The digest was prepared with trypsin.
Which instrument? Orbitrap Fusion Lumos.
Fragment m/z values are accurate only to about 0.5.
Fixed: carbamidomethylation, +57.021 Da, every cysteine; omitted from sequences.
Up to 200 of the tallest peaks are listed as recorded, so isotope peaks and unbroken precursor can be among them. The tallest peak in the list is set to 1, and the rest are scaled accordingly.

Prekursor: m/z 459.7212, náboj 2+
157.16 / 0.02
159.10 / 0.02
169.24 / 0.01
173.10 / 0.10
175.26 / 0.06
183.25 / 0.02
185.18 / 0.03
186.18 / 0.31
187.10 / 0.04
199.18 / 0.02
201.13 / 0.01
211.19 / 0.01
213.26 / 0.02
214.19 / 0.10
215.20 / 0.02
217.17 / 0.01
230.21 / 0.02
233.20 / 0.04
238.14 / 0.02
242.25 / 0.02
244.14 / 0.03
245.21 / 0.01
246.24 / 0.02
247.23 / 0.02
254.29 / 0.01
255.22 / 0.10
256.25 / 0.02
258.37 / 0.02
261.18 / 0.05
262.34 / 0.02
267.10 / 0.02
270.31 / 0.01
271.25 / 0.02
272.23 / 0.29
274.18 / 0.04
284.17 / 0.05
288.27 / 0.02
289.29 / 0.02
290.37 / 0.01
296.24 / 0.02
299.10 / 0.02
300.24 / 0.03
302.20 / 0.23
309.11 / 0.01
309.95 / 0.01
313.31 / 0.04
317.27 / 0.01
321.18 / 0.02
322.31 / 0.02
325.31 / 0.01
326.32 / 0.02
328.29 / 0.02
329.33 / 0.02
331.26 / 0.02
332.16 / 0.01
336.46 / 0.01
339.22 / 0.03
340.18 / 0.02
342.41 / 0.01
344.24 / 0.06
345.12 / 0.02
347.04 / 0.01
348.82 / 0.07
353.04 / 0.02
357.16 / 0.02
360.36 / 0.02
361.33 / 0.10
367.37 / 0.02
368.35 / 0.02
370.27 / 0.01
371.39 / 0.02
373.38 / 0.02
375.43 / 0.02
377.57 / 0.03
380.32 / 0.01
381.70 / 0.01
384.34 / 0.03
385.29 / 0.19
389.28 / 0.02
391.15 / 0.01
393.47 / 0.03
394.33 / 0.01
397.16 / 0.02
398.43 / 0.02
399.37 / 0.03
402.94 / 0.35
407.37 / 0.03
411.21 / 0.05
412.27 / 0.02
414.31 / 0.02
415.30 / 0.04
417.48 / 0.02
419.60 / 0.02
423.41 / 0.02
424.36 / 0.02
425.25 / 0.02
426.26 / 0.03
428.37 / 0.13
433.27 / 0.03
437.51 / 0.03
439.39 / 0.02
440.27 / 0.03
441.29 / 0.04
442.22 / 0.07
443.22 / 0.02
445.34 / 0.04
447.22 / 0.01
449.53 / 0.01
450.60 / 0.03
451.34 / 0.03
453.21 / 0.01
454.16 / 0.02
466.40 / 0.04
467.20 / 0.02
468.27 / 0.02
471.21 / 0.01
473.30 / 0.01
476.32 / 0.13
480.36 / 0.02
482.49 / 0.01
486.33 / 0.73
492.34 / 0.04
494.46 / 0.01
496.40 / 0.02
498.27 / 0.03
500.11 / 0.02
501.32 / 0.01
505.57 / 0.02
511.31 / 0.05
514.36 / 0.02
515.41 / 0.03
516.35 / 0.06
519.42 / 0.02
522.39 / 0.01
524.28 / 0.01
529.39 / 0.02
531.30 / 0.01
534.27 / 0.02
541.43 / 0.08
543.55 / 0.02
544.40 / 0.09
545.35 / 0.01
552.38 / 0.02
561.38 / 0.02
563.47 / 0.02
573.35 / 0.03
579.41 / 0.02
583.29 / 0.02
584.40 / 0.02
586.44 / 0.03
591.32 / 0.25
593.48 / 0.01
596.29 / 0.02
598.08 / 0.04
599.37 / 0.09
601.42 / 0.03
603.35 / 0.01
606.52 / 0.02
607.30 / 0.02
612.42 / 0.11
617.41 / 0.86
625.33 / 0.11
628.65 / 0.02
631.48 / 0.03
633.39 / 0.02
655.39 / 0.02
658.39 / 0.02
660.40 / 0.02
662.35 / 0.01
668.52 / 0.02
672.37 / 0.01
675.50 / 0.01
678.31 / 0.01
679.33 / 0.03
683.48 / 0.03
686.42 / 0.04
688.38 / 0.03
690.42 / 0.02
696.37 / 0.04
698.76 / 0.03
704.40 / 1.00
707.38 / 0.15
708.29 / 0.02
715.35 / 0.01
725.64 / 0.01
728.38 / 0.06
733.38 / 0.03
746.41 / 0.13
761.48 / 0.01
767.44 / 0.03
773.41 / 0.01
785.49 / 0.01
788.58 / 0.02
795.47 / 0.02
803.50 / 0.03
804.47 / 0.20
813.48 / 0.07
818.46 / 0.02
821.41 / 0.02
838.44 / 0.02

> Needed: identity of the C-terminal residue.
Arginine (R).

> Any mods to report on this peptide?
No, none to report.

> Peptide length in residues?
8 residues.

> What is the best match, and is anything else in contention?
1. DGEMTIPR [99%]

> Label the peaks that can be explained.
272.23 y2
385.29 y3
486.33 y4
617.41 y5
746.41 y6
803.50 y7
173.10 b2
302.20 b3
433.27 b4
255.22 y2-NH3
599.37 y5-H2O
728.38 y6-H2O
284.17 b3-H2O
274.18 a3

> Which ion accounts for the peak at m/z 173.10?
m/z 173.10, ion b2, the first 2 residues (DG), charge 1+.

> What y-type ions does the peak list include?
y2, y3, y4, y5, y6 and y7.

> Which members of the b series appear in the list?
b2, b3 and b4.

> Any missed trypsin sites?
No missed sites.